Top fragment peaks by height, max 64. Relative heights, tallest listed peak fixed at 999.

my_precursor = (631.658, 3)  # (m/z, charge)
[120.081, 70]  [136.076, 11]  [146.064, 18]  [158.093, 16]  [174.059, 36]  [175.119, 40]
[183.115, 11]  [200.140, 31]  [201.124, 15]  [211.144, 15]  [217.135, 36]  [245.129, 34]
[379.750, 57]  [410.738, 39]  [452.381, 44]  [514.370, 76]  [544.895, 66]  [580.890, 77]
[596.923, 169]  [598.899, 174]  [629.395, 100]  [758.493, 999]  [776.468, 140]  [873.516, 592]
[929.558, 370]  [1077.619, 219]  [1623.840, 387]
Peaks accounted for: 175.119 -> y1 | 514.370 -> y4 | 758.493 -> y6 | 379.750 -> y6^2 | 929.558 -> y8 | 174.059 -> b1 | 158.093 -> y1-NH3 | 146.064 -> a1 | 217.135 -> int(PF-CO) | 245.129 -> int(PF) | 120.081 -> imm F
Suggested sequence: (ac)-MNIATDEFGNPFIILR 90%
Mods: acetylation on the N-terminus
Molecular formula: C86H133N21O25S
Explained intensity: 46%
Backbone bonds with an ion: 5 of 15
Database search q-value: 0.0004
Protein match: T-complex protein 1 subunit epsilon (BN1205_047080, B9PUM9)
Organism: Toxoplasma gondii
Order not fixed by the main ion series: N2-F8, G9-N10, P11-F12

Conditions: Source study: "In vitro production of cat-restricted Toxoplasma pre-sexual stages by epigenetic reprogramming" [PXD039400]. Species in the dataset: Homo sapiens and Toxoplasma gondii RH. The sample: strain: RH AP2XII-1 mAID / AP2XI-2 mAID; material: infected human foreskin fibroblast cells; genotype: AP2XII-1 and AP2XI-2 conditional double knockdown (auxin-inducible degron); treatment: indole-3-acetic acid (AP2 depletion); time: 48 h; medium: DMEM with 10% fetal bovine serum. Protein digestion was performed with trypsin. Instrument of acquisition: Q Exactive HF.